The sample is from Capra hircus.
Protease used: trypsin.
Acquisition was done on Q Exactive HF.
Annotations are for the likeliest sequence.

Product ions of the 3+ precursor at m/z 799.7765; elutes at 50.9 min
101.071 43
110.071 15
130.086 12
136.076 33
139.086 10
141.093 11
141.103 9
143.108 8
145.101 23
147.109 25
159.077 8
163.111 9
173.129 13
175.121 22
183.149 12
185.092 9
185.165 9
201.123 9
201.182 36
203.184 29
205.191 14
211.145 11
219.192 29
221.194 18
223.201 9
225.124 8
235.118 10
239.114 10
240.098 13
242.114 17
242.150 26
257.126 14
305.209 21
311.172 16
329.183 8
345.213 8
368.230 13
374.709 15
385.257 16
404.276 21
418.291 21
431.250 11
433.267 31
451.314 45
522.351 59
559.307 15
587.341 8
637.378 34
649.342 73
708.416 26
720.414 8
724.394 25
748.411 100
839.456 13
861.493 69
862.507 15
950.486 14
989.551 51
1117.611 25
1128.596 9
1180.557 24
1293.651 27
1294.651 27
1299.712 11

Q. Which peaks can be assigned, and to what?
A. immonium Q = 101.071, intact tag = 305.209, int(QLS) = 329.183, b1+ = 433.267, y1+ = 451.314, y2+ = 522.351, y3+ = 637.378, b3+ = 649.342, y4+ = 708.416, a4+ = 720.414, b4+ = 748.411, y5+ = 839.456, b5+ = 861.493, y6-NH3+ = 950.486, b6+ = 989.551, b7+ = 1117.611, b9-H2O+ = 1299.712

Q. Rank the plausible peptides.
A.
1. [iTRAQ8plex]-QTDVLQQLSIQMAN[Deamidated]AK[iTRAQ8plex] (99%)

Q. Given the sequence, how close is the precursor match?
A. Taking 799.7804 as the calculated m/z, the error equals -4.9 ppm.

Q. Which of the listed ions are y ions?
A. y1, y2, y3, y4 and y5.

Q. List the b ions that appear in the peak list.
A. b1, b3, b4, b5, b6 and b7.

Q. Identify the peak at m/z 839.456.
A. At m/z 839.456 the ion is y5+, which denotes the last 5 residues (MANAK), charge 1+.